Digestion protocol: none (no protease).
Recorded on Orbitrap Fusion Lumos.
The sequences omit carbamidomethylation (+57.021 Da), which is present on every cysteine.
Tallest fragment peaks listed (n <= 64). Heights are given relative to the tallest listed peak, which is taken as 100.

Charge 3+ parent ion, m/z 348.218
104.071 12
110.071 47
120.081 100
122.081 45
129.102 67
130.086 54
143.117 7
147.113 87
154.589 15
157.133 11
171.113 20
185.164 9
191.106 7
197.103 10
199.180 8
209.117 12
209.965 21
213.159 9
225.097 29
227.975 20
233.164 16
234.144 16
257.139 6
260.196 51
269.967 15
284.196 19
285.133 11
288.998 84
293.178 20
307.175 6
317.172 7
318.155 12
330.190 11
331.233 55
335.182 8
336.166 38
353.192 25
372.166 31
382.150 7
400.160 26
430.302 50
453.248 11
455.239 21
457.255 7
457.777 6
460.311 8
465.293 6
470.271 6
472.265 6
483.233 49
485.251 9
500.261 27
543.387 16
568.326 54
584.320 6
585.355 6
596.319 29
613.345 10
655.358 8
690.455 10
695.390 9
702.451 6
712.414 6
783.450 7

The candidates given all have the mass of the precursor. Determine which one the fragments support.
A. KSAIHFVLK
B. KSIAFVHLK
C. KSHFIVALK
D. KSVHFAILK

Answer C: KSHFIVALK.

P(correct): 99%
Peak annotations:
110.071	immonium H
120.081	immonium F
129.102	y1-H2O
130.086	y1-NH3
143.117	VA-CO internal
147.113	y1
171.113	VA internal
185.164	IV-CO internal
197.103	SH-CO internal
213.159	IV internal
225.097	SH internal
257.139	HF-CO internal
260.196	y2
284.196	IVA internal
285.133	HF internal
307.175	b5 2+
331.233	y3
335.182	b3-H2O
336.166	b3-NH3
353.192	b3
372.166	SHF internal
430.302	y4
457.777	y8 2+
472.265	a4
483.233	b4-NH3
485.251	SHFI internal
500.261	b4
543.387	y5
596.319	b5-NH3
613.345	b5
690.455	y6
695.390	b6-NH3
712.414	b6
783.450	b7